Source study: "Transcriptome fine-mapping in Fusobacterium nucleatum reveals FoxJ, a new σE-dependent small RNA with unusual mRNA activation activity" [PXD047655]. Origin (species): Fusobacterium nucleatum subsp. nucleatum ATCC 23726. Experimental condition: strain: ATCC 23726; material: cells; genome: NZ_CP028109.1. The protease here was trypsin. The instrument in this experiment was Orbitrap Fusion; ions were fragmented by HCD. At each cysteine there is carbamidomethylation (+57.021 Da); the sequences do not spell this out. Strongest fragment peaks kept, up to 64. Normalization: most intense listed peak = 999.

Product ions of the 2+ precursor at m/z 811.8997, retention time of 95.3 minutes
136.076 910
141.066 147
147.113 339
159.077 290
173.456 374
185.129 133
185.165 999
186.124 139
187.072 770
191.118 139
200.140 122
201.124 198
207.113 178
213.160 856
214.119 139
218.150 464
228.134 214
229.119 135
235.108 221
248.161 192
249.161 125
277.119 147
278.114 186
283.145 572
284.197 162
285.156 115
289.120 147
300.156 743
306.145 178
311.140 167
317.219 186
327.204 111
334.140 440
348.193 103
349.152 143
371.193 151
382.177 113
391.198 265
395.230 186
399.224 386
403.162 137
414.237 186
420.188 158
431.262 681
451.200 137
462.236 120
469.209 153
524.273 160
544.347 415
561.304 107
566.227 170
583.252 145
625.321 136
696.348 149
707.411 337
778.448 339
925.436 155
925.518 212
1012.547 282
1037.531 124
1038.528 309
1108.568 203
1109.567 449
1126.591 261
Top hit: GEFYNSFAYINVAK
Confidence in the match: firm
Mass error: +4.4 ppm
Taxon: Fusobacterium nucleatum
Observed mass: 1621.785 Da
Residues the ladder does not order: G1-E2
What each peak is: 147.113 -> y1, 218.150 -> y2, 317.219 -> y3, 431.262 -> y4, 544.347 -> y5, 707.411 -> y6, 778.448 -> y7, 925.518 -> y8, 1012.547 -> y9, 1126.591 -> y10, 187.072 -> b2, 334.140 -> b3, 200.140 -> y2-H2O, 201.124 -> y2-NH3, 414.237 -> y4-NH3, 1109.567 -> y10-NH3, 159.077 -> a2, 306.145 -> a3, 186.124 -> internal NV-CO, 207.113 -> internal SF-CO, 214.119 -> internal NV, 228.134 -> internal IN, 235.108 -> internal SF, 277.119 -> internal EF, 278.114 -> internal YN, 283.145 -> internal FY-CO, 285.156 -> internal NVA, 311.140 -> internal FY, 327.204 -> internal INV, 348.193 -> internal AYI, 349.152 -> internal NSF, 382.177 -> internal FAY, 391.198 -> internal YIN, 420.188 -> internal NSFA, 462.236 -> internal AYIN, 469.209 -> internal SFAY, 136.076 -> imm Y
Further peaks fit a co-eluting peptide: VLADIALNNATEFTK, 2+, precursor 810.44. Ions: 213.160 -> b2, 248.161 -> y2, 284.197 -> b3, 395.230 -> y3, 399.224 -> b4, 524.273 -> y4, 625.321 -> y5, 1037.531 -> y9, 1108.568 -> y10